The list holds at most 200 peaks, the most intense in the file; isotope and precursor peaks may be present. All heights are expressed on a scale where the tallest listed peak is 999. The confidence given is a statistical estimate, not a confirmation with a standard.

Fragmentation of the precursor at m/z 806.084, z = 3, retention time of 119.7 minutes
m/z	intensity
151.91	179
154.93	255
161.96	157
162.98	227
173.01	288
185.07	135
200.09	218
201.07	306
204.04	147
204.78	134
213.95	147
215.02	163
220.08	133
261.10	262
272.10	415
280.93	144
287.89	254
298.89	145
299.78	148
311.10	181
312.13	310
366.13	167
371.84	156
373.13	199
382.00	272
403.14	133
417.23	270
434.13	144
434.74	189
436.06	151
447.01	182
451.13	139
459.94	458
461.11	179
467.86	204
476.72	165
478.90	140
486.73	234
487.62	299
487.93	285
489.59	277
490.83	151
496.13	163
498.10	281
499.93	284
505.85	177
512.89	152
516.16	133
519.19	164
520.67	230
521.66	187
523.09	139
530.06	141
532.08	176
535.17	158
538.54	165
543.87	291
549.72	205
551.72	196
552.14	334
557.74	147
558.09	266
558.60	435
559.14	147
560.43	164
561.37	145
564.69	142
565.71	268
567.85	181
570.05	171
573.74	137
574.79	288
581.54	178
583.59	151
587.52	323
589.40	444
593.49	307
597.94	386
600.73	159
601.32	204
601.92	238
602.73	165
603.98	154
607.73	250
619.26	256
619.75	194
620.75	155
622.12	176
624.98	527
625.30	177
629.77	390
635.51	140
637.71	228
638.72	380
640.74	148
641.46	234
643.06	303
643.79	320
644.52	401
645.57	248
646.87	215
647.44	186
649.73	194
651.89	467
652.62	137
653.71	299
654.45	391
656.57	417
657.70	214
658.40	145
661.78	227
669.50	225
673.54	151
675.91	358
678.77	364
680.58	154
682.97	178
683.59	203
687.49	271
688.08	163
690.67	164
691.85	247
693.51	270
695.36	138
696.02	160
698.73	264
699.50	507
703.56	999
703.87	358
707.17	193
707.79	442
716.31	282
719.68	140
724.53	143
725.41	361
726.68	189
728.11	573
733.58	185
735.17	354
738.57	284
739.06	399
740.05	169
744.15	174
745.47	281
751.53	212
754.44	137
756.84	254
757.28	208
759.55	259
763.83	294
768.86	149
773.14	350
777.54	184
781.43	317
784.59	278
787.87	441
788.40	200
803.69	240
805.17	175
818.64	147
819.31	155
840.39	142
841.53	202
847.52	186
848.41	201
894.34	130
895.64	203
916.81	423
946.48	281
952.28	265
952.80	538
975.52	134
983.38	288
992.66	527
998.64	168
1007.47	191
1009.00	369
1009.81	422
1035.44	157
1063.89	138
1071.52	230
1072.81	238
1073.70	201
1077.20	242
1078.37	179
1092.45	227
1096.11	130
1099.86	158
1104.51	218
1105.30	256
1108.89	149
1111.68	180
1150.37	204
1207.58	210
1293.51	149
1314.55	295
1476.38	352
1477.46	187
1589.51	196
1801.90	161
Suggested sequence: TVAQINALEPKFEQLSDDELR (0.99)
Molecular formula: C105H170N28O37 | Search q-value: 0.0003 | Protein match: Protein translocase subunit SecA (secA, Q0K6N3) | Protein positions: 24-44 | Neutral mass: 2415.230 Da | Order not shown by the fragments: T1-V2, A7-L8, L15-S16, E19-R21
Fragment matches:
b(2) 201.07
b(3) 272.10
y(3) 417.23
y(4) 532.08
b(11)²⁺ 583.59
y(5) 647.44
y(11)²⁺ 690.67
y(12)²⁺ 739.06
y(13)²⁺ 803.69
y(7) 847.52
y(15)²⁺ 895.64
y(16)²⁺ 952.80
y(8) 975.52
y(17)²⁺ 1009.00
y(9) 1104.51
y(19)²⁺ 1108.89

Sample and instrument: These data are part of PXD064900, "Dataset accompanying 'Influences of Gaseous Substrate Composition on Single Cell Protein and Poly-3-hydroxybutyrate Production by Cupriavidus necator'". The sample is from Cupriavidus necator H16. Sample details: strain: H16 (ATCC 17699); material: cell pellet; medium: defined minimal medium DSM 55 modified. The protease here was trypsin. Analysis was carried out on Orbitrap Fusion Lumos. The fragment scans are low resolution (about ±0.5 m/z).